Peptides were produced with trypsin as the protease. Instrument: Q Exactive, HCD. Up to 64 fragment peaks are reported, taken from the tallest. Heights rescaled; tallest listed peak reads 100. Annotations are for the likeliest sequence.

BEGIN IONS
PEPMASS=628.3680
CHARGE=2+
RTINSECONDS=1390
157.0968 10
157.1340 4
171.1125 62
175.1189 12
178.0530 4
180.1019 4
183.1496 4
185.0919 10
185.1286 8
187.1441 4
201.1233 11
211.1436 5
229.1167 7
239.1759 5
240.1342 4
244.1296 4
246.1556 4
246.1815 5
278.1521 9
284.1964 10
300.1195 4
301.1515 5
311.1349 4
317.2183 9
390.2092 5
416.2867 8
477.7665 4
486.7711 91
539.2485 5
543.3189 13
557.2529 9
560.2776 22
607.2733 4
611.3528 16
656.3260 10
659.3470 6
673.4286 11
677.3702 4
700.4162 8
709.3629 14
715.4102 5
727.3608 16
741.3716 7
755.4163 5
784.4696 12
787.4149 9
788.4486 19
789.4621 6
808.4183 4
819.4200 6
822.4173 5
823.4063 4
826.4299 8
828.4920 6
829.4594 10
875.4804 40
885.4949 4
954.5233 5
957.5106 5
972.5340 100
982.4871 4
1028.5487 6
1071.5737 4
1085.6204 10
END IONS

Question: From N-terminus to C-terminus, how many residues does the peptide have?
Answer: Residues: 13.

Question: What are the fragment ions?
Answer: y2+ = 246.1815 | y3+ = 317.2183 | y4+ = 416.2867 | y7+ = 673.4286 | y8+ = 788.4486 | y9+ = 875.4804 | y10+ = 972.5340 | y10++ = 486.7711 | y11+ = 1085.6204 | y11++ = 543.3189 | b2+ = 171.1125 | b3+ = 284.1964 | b8+ = 741.3716 | y10-H2O+ = 954.5233 | y10-H2O++ = 477.7665 | int. PS-CO = 157.0968 | int. LP-CO = 183.1496 | int. PS = 185.0919 | int. TV = 201.1233 | int. LP = 211.1436 | int. PSD = 300.1195 | int. PSDGTV = 557.2529

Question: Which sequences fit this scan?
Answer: AVLPSDGTVVAVK - 0.99

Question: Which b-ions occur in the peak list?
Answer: b2, b3 and b8.